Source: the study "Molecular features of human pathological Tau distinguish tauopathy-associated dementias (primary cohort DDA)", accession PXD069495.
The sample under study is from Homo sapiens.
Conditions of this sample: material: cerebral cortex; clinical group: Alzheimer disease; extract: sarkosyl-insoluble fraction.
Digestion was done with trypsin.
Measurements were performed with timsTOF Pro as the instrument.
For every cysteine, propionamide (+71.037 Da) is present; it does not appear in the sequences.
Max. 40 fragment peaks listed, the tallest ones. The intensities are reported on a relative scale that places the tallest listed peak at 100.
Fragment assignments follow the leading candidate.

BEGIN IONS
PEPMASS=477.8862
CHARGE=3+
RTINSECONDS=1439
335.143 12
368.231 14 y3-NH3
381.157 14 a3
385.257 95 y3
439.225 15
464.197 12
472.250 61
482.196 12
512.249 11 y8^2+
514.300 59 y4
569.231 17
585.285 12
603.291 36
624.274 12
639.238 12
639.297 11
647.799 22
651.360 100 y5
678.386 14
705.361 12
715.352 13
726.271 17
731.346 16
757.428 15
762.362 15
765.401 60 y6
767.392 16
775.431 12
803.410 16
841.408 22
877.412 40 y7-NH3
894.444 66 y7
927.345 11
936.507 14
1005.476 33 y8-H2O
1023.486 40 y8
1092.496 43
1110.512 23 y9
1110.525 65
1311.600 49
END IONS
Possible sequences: {"CFSEENHEPLR": 0.99}
Modifications: only the fixed ones | Error: +8.3 ppm | Bonds covered: 7 of 10 | Source protein: Vacuolar protein sorting-associated protein 35 (VPS35, Q96QK1) | Protein positions: 640-650